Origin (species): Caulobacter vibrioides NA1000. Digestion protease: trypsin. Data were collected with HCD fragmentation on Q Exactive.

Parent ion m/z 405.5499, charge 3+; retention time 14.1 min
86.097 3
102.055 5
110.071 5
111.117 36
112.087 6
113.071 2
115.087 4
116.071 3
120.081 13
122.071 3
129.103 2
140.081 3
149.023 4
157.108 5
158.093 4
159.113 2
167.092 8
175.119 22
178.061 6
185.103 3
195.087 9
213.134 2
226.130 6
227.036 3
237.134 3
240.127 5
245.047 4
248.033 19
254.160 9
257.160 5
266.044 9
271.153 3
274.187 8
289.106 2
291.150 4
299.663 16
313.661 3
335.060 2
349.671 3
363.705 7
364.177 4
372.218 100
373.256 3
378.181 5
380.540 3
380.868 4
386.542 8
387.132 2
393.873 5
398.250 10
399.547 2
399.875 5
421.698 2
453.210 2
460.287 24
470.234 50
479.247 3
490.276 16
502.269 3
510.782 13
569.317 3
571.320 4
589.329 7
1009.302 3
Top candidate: GHRQFESVVR
Match confidence: almost certain
Mass error: -3.1 ppm
Matched intensity: 33%
Cleavages seen: 8 of 9
Source protein: Large ribosomal subunit protein bL21 (rplU, Q9ABB2)
Protein positions: 88-97
Protein's organism: Caulobacter vibrioides
Precursor neutral mass: 1213.628 Da
What each peak is: [(102.055, "imm. E"), (110.071, "imm. H"), (112.087, "imm. R-NH3"), (120.081, "imm. F"), (157.108, "y1-H2O"), (158.093, "y1-NH3"), (167.092, "a2"), (175.119, "y1"), (195.087, "b2"), (240.127, "b4++"), (257.160, "y2-NH3"), (274.187, "y2"), (313.661, "b5++"), (373.256, "y3"), (378.181, "b6++"), (386.542, "y9+++"), (399.547, "precursor-H2O+++"), (399.875, "precursor-NH3+++"), (421.698, "b7++"), (460.287, "y4"), (479.247, "b4"), (502.269, "y8-NH3++"), (510.782, "y8++"), (571.320, "y5-H2O"), (589.329, "y5")]